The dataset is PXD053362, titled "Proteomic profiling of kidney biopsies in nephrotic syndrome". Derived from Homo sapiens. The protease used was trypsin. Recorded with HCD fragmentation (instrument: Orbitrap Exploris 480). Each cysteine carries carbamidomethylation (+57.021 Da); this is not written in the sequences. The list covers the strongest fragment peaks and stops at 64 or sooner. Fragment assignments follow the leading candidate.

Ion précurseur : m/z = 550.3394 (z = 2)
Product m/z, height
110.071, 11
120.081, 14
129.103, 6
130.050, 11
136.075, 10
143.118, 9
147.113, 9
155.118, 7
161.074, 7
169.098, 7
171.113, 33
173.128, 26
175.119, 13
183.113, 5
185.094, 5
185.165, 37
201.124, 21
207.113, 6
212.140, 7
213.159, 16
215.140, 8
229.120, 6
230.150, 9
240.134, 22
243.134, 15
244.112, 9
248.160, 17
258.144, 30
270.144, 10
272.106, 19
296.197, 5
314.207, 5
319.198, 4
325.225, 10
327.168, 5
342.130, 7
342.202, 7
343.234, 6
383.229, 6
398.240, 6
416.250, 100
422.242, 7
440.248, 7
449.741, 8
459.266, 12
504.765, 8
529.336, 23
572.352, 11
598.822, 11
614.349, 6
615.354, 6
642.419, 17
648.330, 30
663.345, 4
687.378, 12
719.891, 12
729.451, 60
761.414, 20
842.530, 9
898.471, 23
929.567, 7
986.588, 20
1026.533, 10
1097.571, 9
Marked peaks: {"129.103": "y1-H2O", "143.118": "a2", "147.113": "y1", "169.098": "int PA", "171.113": "b2", "173.128": "int SL-CO", "183.113": "int SL-H2O", "201.124": "int SL", "230.150": "a3", "240.134": "b3-H2O", "248.160": "y2", "258.144": "b3", "270.144": "int PAT", "296.197": "int LSL-H2O", "314.207": "int LSL", "319.198": "y3", "383.229": "int LPAT", "398.240": "y4-H2O", "416.250": "y4", "440.248": "b5-H2O", "529.336": "y5", "642.419": "y6", "729.451": "y7", "842.530": "y8", "929.567": "y9", "986.588": "y10"}
Likeliest peptide: LGSLSLLPATK
Estimated confidence: 99%
Other candidates: none close
Monoisotopic mass: 1098.6649 Da
Intensity explained: 53%
Backbone bonds with an ion: 10 of 10
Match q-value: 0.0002
From protein: Acetyl-CoA acetyltransferase, mitochondrial (ACAT1, P24752)
Position in protein: 56-66
Neutral mass: 1098.664 Da
Peptide ends: one end was not made by the enzyme
Order not fixed by the main ion series: none